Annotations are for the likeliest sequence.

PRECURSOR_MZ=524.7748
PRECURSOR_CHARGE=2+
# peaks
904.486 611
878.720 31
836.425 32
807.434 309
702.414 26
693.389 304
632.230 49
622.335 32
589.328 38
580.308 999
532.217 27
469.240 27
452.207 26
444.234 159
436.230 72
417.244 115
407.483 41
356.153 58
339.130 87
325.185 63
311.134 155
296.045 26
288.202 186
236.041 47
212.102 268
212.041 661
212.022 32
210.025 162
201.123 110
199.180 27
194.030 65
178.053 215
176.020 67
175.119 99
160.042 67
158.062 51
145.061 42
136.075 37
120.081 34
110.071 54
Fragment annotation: y1 +R = 175.119; y2 +L = 288.202; y3 +E = 417.244; y4 +Y = 580.308; y5 +I = 693.389; y6 +N = 807.434; y7 +P = 904.486; b2 +SG = 145.061; b4 +PN = 356.153; b5 +I = 469.240; y7-NH3++ = 444.234; b4-NH3 = 339.130; PN internal = 212.102; PNI internal = 325.185; imm. Y = 136.075
Best hit: SGPNIYELR
Probability correct: 99%
Mods: none; Calculated mass: 1047.5349 Da; Explained intensity: 61%; Bonds covered: 7 of 8; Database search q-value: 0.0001; Protein: Protein NipSnap homolog 2 (NIPSNAP2, O75323); Protein positions: 182-190; Measured neutral mass: 1047.535 Da

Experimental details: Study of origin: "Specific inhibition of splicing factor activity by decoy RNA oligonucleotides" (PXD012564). This one is from Homo sapiens. The sample: strain: HEK293; material: nuclear extract; extract: biotinylated RNA oligonucleotide pull-down. Proteins were subjected to digestion with trypsin. Acquisition was done on Q Exactive. Fragment peaks have been charge-reduced to 1+ wherever their charge could be determined.